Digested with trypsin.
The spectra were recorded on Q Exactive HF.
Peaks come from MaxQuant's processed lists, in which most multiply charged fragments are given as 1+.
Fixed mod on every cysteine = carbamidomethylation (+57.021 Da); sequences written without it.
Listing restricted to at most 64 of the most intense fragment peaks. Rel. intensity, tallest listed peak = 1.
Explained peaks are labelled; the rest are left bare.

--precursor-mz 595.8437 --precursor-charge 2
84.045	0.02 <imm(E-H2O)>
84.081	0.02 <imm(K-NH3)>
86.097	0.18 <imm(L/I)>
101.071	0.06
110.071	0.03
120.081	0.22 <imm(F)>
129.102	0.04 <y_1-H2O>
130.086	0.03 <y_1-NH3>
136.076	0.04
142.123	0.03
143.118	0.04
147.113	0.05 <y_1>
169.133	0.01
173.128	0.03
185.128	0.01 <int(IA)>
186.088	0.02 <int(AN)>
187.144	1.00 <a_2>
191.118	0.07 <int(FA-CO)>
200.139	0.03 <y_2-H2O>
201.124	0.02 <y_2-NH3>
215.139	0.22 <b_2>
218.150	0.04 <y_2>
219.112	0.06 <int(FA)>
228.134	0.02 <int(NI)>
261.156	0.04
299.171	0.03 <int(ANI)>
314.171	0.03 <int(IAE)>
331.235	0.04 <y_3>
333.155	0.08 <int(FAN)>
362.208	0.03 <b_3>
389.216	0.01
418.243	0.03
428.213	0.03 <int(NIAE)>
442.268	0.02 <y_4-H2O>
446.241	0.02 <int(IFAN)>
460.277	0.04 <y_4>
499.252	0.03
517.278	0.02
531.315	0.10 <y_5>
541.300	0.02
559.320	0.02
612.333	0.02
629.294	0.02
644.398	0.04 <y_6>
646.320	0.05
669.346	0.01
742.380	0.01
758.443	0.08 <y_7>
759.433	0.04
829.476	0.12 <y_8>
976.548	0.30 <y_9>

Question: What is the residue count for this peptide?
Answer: Its length is 11 residues.

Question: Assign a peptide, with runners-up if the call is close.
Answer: TIFANIAEIAK [99%]

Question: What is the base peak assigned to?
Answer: The m/z 187.144 peak is a_2, meaning the first 2 residues (TI), charge 1+, minus CO.

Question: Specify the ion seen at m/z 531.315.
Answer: Assignment for m/z 531.315: y_5, i.e. the last 5 residues (AEIAK), charge 1+.